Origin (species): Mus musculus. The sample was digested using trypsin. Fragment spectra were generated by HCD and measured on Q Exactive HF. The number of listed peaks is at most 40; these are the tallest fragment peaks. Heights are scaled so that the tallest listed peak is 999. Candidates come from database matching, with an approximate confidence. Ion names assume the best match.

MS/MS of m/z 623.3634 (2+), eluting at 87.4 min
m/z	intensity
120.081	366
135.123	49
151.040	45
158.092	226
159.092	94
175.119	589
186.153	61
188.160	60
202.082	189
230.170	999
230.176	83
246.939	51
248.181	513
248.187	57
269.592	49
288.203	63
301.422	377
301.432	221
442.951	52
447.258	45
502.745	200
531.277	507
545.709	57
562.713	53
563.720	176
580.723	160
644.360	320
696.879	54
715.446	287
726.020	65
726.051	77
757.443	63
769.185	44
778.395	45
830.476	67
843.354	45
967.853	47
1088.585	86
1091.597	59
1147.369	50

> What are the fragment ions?
* 175.119 = y1 +R
* 288.203 = y2 +L
* 715.446 = y6
* 830.476 = y7 +D
* 531.277 = b2 +(tmt)-WD
* 644.360 = b3 +L
* 757.443 = b4 +I
* 158.092 = y1-17
* 159.092 = W immonium
* 230.170 = tag ion

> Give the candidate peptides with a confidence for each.
1) (tmt)-WDLISNLR 99%

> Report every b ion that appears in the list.
b2, b3 and b4.